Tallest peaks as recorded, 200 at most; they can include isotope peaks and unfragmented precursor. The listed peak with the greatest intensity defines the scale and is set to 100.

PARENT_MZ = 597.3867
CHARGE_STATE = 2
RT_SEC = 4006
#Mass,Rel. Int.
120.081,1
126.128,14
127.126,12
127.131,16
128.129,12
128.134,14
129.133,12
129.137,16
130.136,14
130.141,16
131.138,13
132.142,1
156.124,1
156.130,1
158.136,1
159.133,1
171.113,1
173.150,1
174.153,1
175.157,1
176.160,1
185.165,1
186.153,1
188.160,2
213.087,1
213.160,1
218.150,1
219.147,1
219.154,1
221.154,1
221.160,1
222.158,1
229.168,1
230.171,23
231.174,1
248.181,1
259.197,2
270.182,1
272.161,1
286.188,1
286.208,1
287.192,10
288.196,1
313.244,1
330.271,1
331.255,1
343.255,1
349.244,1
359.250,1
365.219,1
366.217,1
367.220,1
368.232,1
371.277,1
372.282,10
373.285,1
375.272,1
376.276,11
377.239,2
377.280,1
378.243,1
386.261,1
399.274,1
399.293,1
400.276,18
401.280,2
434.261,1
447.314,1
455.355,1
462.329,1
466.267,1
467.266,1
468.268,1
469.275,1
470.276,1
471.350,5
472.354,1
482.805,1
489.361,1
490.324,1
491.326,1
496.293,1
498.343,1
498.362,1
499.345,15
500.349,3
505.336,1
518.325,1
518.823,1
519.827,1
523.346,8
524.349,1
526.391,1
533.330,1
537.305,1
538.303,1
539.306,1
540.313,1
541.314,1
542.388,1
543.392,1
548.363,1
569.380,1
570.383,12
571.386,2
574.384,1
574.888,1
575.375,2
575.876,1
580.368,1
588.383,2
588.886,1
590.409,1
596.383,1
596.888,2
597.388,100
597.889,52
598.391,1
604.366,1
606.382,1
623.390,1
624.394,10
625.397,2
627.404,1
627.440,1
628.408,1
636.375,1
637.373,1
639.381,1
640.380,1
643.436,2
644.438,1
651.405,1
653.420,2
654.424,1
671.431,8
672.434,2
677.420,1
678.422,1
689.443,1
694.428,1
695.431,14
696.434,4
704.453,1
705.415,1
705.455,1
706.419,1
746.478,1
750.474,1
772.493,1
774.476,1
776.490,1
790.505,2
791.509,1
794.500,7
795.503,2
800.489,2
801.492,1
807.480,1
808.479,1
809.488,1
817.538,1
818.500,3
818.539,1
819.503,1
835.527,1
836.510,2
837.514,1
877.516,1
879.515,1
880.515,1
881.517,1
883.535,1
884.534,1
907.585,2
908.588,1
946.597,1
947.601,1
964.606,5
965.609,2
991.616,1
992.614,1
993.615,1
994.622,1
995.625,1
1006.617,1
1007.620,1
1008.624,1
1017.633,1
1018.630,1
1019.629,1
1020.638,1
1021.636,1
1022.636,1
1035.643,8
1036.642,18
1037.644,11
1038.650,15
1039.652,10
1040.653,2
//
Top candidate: [TMT6plex]-GLVATFK[TMT6plex] (confidence 99%)
Mods: a TMT 6/10/11-plex tag on the N-terminus and a TMT 6/10/11-plex tag on K7
Calculated mass: 1192.7585 Da
Explained intensity: 80%
Bonds covered: 6 of 6
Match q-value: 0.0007
Taxon: Drosophila melanogaster
Precursor neutral mass: 1192.759 Da
Marked peaks: y1 = 376.276 | y2 = 523.346 | y3 = 624.394 | y4 = 695.431 | y5 = 794.500 | y6 = 907.585 | b1 = 287.192 | b2 = 400.276 | b3 = 499.345 | b4 = 570.383 | b5 = 671.431 | b6 = 818.500 | y1-NH3 = 359.250 | y2-H2O = 505.336 | y3-H2O = 606.382 | y4-H2O = 677.420 | y5-H2O = 776.490 | b5-H2O = 653.420 | b6-H2O = 800.489 | a1 = 259.197 | a2 = 372.282 | a3 = 471.350 | a4 = 542.388 | a5 = 643.436 | a6 = 790.505 | parent-H2O++ = 588.383 | parent++ = 597.388 | VA internal = 171.113 | LV-CO internal = 185.165 | LV internal = 213.160 | VAT internal = 272.161 | immonium F = 120.081 | tag ion = 230.171 | tag reporter = 126.128 | tag reporter = 127.126 | tag reporter = 127.131 | tag reporter = 128.129 | tag reporter = 128.134 | tag reporter = 129.133 | tag reporter = 129.137 | tag reporter = 130.136 | tag reporter = 130.141 | tag reporter = 131.138 | tag reporter isotope = 132.142 | tag ion isotope = 231.174 | b1 isotope = 288.196 | a2 isotope = 373.285 | y1 isotope = 377.280 | b2 isotope = 401.280 | a3 isotope = 472.354 | b3 isotope = 500.349 | y2 isotope = 524.349 | a4 isotope = 543.392 | b4 isotope = 571.386 | parent-H2O++ isotope = 588.886 | parent++ isotope = 597.889 | parent++ 2nd isotope = 598.391 | y3 isotope = 625.397 | a5 isotope = 644.438 | b5-H2O isotope = 654.424 | b5 isotope = 672.434 | y4-H2O isotope = 678.422 | y4 isotope = 696.434 | a6 isotope = 791.509 | y5 isotope = 795.503 | b6-H2O isotope = 801.492 | b6 isotope = 819.503 | y6 isotope = 908.588

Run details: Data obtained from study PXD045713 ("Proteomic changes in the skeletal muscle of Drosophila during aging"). The sample was taken from Drosophila melanogaster. The peptides result from digestion with trypsin. Instrument used: Orbitrap Fusion. Fragmentation used: HCD.